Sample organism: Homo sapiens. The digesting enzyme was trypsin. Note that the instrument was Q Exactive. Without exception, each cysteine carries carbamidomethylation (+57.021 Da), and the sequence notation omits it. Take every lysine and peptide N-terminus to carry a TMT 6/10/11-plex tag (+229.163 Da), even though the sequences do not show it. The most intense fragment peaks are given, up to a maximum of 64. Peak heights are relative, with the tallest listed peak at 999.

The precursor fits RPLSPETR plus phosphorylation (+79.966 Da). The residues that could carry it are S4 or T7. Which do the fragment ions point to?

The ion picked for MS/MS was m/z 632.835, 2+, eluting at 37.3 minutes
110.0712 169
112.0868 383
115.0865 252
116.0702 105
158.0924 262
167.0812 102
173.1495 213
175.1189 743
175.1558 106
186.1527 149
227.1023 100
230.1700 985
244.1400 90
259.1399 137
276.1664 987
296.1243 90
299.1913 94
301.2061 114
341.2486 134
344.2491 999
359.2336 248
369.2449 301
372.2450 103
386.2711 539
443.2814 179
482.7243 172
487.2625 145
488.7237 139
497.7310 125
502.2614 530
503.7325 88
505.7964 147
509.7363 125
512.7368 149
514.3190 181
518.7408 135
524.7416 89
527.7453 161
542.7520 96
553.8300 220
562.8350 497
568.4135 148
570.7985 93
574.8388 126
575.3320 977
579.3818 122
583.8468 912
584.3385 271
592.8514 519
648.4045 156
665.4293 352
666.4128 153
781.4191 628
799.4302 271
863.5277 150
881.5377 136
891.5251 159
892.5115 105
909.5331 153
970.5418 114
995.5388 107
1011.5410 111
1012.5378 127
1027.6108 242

The answer is S4, corresponding to RPLS(+79.97)PETR. Take y2 at 276.1664 and y4 at 502.2614: this evidence fits S4 and not T7.

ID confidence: 99%
Explained peaks: 276.1664 [y2] | 230.1700 [tag ion] | 583.8468 [precursor-H3PO4++] | 175.1189 [y1] | 781.4191 [y7-H3PO4] | 386.2711 [b1] | 502.2614 [y4] | 112.0868 [imm(R-NH3)] | 665.4293 [b4-H3PO4] | 158.0924 [y1-NH3] | 891.5251 [b6-H3PO4] | 568.4135 [a3] | 259.1399 [y2-NH3] | 579.3818 [b3-NH3]